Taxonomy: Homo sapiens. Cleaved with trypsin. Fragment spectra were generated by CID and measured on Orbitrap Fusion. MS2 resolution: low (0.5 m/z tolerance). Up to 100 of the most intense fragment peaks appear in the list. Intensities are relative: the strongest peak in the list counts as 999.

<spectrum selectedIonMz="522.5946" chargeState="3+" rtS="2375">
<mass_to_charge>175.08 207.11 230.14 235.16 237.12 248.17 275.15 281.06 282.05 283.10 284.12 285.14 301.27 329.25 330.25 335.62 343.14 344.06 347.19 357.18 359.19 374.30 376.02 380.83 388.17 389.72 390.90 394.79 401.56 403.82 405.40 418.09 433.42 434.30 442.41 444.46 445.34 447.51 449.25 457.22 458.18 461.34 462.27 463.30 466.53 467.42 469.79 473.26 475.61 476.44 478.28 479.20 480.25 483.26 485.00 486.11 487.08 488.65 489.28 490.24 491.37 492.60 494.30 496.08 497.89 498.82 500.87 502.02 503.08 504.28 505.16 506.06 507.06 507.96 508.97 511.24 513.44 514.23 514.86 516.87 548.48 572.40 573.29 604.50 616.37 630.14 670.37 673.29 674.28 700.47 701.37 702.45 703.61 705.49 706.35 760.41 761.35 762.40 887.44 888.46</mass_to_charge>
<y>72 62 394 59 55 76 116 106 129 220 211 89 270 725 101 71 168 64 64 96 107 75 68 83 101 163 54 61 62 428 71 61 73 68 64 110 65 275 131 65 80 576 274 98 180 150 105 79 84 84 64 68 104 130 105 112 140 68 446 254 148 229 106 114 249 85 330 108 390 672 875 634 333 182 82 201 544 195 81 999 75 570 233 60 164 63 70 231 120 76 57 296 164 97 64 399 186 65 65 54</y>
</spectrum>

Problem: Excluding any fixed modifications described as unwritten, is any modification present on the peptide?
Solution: Yes (a TMT 6/10/11-plex tag on the N-terminus and carbamidomethylation on C10).

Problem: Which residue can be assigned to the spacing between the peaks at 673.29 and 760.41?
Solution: Difference 87.12, in line with serine (S) (residue mass 87.03).

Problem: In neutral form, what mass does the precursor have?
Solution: 1564.762 Da = 3 × (m/z − 1.00728).

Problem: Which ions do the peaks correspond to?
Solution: [(175.08, "y1"), (359.19, "y3"), (380.83, "y7++"), (403.82, "b6++"), (447.51, "b7++"), (449.25, "y8++"), (473.26, "a3"), (483.26, "b3-H2O"), (497.89, "y9++"), (516.87, "parent-H2O+++"), (572.40, "b4"), (573.29, "b4 isotope"), (604.50, "b10++"), (616.37, "y5"), (673.29, "y6"), (674.28, "y6 isotope"), (760.41, "y7"), (761.35, "y7 isotope")]

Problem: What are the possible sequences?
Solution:
* (+229.16)-SSPAPHSGPC(+57.02)PSR	99%

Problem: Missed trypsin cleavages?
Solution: Zero.

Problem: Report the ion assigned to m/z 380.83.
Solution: m/z 380.83 represents y7++, namely the last 7 residues (SGPCPSR), charge 2+.